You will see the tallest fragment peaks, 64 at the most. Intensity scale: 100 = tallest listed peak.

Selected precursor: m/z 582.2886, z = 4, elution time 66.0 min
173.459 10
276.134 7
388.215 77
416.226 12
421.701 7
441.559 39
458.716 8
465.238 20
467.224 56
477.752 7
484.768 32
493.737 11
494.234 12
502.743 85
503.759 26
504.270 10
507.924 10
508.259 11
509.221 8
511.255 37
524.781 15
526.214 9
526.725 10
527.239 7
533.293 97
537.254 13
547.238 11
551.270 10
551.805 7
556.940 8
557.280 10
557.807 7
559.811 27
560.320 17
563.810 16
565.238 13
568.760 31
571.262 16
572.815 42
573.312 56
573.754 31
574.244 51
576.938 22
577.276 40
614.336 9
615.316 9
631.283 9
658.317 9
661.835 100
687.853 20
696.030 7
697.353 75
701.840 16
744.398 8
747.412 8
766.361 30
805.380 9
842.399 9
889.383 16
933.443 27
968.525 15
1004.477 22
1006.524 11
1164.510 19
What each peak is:
  276.13 int(FQ)
  388.22 y11^3
  416.23 y4
  441.56 y12^3
  458.72 b8-17^2
  465.24 y13^3
  467.22 b8^2
  484.77 y9^2
  493.74 b9-18^2
  494.23 b9-17^2
  502.74 b9^2
  507.92 y14^3
  508.26 y14^3 13C
  524.78 y10-17^2
  533.29 y10^2
  572.82 y11-18^2
  573.31 y11-17^2
  573.75 b10-18^2
  574.24 b10-17^2
  631.28 b11^2
  658.32 b6
  661.84 y12^2
  697.35 y13^2
  805.38 b7
  933.44 b8
  968.53 y9
  1004.48 b9
  1164.51 b10
Possible peptides:
- ALRDSDFQAC[Carbamidomethyl]PPPTPTRPGSR: 90%
Mods: carbamidomethylation on C10
Precursor mass error: -1.3 ppm
Explained intensity: 65%
Backbone bonds with an ion: 8 of 20
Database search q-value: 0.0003
Measured neutral mass: 2325.125 Da
Residues whose order the peaks leave open: A1-D6, P13-R17, P18-R21

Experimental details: Organism: Mus musculus. Recorded for this sample: run type: fraction series; strain: C57BL/6; material: hippocampus; extract: synaptosome fraction; treatment: DSSO cross-linking; fraction: SCX fraction 18. The digest was prepared with trypsin. Which instrument and fragmentation? LTQ Orbitrap Elite and CID.